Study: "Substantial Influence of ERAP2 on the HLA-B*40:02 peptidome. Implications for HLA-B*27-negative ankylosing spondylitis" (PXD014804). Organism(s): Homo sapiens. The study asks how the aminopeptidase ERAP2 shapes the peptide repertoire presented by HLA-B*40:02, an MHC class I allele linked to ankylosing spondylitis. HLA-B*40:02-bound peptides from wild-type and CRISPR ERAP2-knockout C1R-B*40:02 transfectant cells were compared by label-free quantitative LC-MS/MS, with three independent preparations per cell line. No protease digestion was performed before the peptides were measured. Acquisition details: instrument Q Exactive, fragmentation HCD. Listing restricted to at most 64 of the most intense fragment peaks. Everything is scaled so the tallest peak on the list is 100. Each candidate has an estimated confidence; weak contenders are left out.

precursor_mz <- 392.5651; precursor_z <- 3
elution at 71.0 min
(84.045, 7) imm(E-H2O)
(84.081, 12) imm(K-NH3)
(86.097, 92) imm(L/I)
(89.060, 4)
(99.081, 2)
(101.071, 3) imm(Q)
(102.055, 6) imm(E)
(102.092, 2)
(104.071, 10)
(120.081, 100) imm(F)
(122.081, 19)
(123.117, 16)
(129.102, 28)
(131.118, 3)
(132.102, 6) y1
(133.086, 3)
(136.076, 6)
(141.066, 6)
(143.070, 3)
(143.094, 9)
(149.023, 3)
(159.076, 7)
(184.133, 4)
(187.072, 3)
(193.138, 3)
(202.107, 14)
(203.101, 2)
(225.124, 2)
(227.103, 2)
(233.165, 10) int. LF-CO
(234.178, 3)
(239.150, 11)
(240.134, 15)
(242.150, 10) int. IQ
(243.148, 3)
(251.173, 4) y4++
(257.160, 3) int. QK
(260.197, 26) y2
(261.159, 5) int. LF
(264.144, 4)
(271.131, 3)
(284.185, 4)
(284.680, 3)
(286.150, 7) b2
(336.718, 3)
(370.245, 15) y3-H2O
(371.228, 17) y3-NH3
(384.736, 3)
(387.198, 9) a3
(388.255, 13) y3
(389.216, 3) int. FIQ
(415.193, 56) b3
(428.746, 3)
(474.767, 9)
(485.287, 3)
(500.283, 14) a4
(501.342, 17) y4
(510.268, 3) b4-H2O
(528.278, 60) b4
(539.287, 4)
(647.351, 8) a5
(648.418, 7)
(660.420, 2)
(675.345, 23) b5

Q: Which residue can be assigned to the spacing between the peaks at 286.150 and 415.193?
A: Observed 129.043, residue mass 129.043, matched to glutamate (E).

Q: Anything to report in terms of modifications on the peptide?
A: None to report.

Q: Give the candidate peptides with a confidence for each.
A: REELFIQKL [very strong, 99%]

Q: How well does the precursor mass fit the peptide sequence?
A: The theoretical m/z is 392.5643, which gives an error of +2.1 ppm.

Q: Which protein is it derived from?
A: Serine/threonine-protein phosphatase 2A 56 kDa regulatory subunit delta isoform (PPP2R5D, Q14738), residues 114 to 122.

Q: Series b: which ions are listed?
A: b2, b3, b4 and b5.